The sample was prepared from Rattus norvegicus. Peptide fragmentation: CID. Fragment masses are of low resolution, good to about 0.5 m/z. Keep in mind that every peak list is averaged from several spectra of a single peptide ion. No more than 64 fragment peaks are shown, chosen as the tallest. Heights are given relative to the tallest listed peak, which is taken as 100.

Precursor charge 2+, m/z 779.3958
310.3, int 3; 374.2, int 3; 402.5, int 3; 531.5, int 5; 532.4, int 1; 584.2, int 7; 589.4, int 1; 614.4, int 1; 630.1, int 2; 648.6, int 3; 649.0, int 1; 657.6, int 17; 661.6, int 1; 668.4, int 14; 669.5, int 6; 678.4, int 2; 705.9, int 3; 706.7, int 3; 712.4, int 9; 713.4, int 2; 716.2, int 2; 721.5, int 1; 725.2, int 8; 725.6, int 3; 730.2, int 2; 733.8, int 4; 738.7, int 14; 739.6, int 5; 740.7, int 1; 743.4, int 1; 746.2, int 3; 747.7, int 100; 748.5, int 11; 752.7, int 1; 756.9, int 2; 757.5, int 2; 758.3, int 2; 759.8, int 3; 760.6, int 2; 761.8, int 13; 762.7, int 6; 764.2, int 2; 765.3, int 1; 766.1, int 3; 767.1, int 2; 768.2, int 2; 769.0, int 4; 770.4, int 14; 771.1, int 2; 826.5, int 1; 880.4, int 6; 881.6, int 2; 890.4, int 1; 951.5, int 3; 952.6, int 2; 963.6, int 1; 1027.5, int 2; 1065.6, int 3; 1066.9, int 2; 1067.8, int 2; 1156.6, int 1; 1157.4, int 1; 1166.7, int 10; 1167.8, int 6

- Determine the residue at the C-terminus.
  That is arginine (R).

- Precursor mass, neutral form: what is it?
  The value is 1556.777 Da, the product of (m/z − 1.00728) and 2.

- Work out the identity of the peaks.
  y4 531.5, y5 +H 668.4, y7 +VI 880.4, y8 +A 951.5, y9 +N 1065.6, y10 +T 1166.7, y11 2+ +F 657.6, y12 2+ +P 705.9, b3-H2O 374.2, precursor-H2O 2+ 770.4, y4 isotope 532.4, y5 isotope 669.5, y7 isotope 881.6, y8 isotope 952.6, y10 isotope 1167.8

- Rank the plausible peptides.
  M[Oxidation]PFTNAVIHEVQR, probability 0.99

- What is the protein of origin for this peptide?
  Cytochrome P450 2D26 (Cyp2d26, P10634), residues 356 to 368; number of other genes with the same peptide: 2.

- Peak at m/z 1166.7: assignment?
  m/z 1166.7 is labelled y10, which refers to the last 10 residues (TNAVIHEVQR), charge 1+.

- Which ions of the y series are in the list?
  y4, y5, y7, y8, y9, y10, y11 and y12.